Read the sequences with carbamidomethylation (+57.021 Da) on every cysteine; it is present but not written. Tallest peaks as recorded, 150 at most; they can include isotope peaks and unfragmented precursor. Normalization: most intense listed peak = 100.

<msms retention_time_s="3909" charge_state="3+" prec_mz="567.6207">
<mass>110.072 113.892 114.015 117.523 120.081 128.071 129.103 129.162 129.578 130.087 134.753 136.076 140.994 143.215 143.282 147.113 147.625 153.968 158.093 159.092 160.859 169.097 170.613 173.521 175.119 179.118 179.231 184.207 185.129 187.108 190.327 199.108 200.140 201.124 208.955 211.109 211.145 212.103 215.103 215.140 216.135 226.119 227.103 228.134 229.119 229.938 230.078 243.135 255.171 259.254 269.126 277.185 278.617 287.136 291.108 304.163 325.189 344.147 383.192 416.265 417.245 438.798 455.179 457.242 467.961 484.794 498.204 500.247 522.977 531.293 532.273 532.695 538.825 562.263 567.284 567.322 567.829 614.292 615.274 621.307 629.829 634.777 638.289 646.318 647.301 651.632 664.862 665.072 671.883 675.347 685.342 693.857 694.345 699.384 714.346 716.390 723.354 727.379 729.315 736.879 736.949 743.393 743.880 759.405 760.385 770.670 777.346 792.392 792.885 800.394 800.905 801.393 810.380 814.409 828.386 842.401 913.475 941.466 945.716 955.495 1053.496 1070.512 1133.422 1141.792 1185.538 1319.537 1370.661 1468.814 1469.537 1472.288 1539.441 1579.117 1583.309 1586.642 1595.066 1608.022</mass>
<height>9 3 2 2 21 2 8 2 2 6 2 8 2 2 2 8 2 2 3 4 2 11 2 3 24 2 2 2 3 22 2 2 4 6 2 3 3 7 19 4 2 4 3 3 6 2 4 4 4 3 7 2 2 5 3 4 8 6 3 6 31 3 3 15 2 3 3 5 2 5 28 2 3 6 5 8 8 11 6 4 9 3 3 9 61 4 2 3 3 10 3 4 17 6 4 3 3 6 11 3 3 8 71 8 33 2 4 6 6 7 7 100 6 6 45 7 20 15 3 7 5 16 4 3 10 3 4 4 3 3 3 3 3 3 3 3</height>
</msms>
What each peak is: [(175.119, "y1"), (304.163, "y2"), (417.245, "y3"), (532.273, "y4"), (647.301, "y5"), (760.385, "y6"), (629.829, "y10^2"), (694.345, "y11^2"), (743.880, "y12^2"), (801.393, "y13^2"), (215.103, "b2"), (714.346, "b6"), (828.386, "b7"), (941.466, "b8"), (158.093, "y1-17"), (287.136, "y2-17"), (621.307, "y10-17^2"), (1370.661, "y11-17"), (685.342, "y11-18^2"), (792.392, "y13-18^2"), (810.380, "b7-18"), (187.108, "a2"), (800.394, "a7"), (913.475, "a8"), (200.140, "internal NL-28"), (201.124, "internal VE-28"), (211.109, "internal VE-18"), (215.140, "internal LQ(deam)-28"), (228.134, "internal NL"), (229.119, "internal VE"), (230.078, "internal DN"), (243.135, "internal LQ(deam)"), (344.147, "internal DVE"), (500.247, "internal DVER")]
Suggested sequence: VDVERDNLLDDLQ(deam)R
Posterior probability: 0.99
Molecular formula: C70H117N21O28
Calculated monoisotopic mass: 1699.8377 Da
Precursor error: +1.5 ppm
Bond coverage: 12 of 13
Observed mass: 1699.840 Da
Residues whose order the peaks leave open: R5-D6

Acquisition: Organism(s): Homo sapiens. Recorded for this sample: clinical group: histologically normal; time: adult; material: prostate; extract: SDS-PAGE gel protein fractionation; method: gel fractionation, LTQ Orbitrap Elite; fraction: 14. The enzyme used for digestion was trypsin. Fragmentation | HCD.